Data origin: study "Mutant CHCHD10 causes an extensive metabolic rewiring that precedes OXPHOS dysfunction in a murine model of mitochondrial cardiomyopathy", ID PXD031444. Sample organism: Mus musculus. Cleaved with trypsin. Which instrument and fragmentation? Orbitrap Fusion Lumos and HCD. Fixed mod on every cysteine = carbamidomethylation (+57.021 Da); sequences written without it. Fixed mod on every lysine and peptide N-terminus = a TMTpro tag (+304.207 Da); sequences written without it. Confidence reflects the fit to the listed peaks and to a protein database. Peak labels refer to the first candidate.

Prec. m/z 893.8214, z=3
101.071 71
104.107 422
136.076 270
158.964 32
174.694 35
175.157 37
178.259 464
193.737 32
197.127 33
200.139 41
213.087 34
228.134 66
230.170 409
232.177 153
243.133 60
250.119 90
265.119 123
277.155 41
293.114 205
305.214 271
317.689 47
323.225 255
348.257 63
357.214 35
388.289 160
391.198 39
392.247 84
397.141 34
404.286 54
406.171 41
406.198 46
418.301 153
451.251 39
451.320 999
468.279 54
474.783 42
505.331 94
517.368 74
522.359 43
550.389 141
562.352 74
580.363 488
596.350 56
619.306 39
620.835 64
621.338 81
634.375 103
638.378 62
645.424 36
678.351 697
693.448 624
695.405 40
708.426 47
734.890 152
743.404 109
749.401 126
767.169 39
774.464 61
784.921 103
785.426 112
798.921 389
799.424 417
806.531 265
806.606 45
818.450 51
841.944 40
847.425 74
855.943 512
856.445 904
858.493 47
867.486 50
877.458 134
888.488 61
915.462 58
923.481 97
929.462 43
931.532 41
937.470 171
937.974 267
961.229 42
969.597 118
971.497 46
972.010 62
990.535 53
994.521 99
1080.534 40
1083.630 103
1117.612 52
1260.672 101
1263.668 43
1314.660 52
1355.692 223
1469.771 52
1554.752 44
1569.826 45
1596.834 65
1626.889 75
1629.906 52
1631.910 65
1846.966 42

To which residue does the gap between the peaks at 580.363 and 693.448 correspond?
They sit 113.085 apart, and that matches leucine or isoleucine (L/I) (residue mass 113.084).

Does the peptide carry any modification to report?
None to report.

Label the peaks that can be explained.
imm(Q) 101.071
imm(Y) 136.076
int. LE 243.133
int. YE-28 265.119
int. IY 277.155
int. YE 293.114
tag ion 305.214
int. NYI 391.198
int. QNY 406.171
int. IYE 406.198
y1 451.320
b1 468.279
b6(2+) 474.783
y2-18 562.352
y2 580.363
b8(2+) 620.835
b8(2+)+i 621.338
b9(2+) 678.351
y3 693.448
b10(2+) 734.890
b11(2+) 798.921
b11(2+)+i 799.424
y4 806.531
b5-17 818.450
b12-17(2+) 847.425
b12(2+) 855.943
b12(2+)+i 856.445
b6-17 931.532
b13(2+) 937.470
b13(2+)+i 937.974
y5 969.597
y6 1083.630
b9 1355.692
b11 1596.834

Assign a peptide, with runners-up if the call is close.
{"YRGPGIYEDLQNYILEK": "90%"}

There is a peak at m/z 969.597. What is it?
m/z 969.597 represents y5, namely the last 5 residues (YILEK), charge 1+.